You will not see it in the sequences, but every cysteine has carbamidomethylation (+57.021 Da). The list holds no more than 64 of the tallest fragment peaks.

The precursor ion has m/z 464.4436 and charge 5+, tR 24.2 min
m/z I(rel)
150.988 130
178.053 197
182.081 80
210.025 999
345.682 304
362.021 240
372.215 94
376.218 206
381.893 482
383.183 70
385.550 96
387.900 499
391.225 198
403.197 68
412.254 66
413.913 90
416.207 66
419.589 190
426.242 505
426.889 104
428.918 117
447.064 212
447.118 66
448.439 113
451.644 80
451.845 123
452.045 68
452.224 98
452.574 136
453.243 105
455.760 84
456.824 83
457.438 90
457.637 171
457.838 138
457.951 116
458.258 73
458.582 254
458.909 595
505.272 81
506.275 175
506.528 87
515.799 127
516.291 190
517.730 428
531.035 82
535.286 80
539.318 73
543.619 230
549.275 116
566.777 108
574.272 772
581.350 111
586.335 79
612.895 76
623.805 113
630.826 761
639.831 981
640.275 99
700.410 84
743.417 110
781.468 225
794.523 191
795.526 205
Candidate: KM[Oxidation]NARVKDIVLNDDGSVKHY [90%]
Modified residues: oxidation on M2 | Formula: C99H164N30O32S | Mass error: -1.4 ppm | Intensity explained: 22% | Cleavages seen: 6 of 19 | From protein: Phytoene dehydrogenase (PDS, Q6J213) | Position in protein: 305-324 | Measured neutral mass: 2317.182 Da | Order taken from the database: K1-I9, N12-D13, G15-H19
Annotated peaks: 574.272 [y10++], 517.730 [y9++], 345.682 [y6++], 543.619 [b14+++], 391.225 [b10+++], 451.845 [precursor-CH4SO^5 isotope], 428.918 [b11+++], 623.805 [y11++], 505.272 [b13+++], 451.644 [precursor-CH4SO^5], 182.081 [y1], 586.335 [b10++], 383.183 [y10+++], 452.045 [precursor-CH4SO^5 2nd isotope], 403.197 [y7++], 416.207 [y11+++]

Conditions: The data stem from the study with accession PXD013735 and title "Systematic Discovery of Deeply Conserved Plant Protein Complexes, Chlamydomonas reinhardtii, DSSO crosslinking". Material from Chlamydomonas reinhardtii was analysed. Digestion enzyme: chymotrypsin. Acquisition details: instrument Orbitrap Fusion Lumos, fragmentation CID.